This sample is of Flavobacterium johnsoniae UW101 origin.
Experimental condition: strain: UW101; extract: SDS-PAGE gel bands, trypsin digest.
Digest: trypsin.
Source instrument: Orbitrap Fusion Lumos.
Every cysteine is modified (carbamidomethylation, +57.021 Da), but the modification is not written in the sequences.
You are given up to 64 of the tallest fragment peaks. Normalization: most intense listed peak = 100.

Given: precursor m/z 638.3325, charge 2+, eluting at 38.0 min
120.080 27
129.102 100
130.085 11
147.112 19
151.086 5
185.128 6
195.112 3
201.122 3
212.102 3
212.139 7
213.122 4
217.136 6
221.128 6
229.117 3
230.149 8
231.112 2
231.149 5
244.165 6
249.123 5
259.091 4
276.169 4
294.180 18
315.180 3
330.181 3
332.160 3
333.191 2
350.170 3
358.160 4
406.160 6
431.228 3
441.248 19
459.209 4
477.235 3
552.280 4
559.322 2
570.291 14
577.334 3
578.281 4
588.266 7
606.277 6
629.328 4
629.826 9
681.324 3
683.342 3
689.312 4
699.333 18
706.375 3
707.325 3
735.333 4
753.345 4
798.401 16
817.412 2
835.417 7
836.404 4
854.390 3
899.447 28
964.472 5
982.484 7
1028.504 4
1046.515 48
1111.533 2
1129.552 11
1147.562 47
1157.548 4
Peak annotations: 147.112 y1 | 294.180 y2 | 441.248 y3 | 570.291 y4 | 699.333 y5 | 350.170 y5 2+ | 798.401 y6 | 899.447 y7 | 1046.515 y8 | 1147.562 y9 | 230.149 b2 | 577.334 b5 | 706.375 b6 | 835.417 b7 | 982.484 b8 | 1129.552 b9 | 129.102 y1-H2O | 130.085 y1-NH3 | 276.169 y2-H2O | 552.280 y4-H2O | 681.324 y5-H2O | 1028.504 y8-H2O | 212.139 b2-H2O | 213.122 b2-NH3 | 559.322 b5-H2O | 817.412 b7-H2O | 964.472 b8-H2O | 1111.533 b9-H2O | 629.328 precursor-H2O 2+ | 201.122 int(TV) | 221.128 int(TF-CO) | 229.117 int(VE) | 231.112 int(TF-H2O) | 249.123 int(TF) | 259.091 int(EE) | 358.160 int(VEE) | 406.160 int(EEF) | 459.209 int(TVEE) | 477.235 int(FTVE) | 120.080 imm. F
Proposed sequence: KTFTVEEFFK (confidence 0.99)
Modified residues: none
Formula: C62H90N12O17
Order taken from the database: none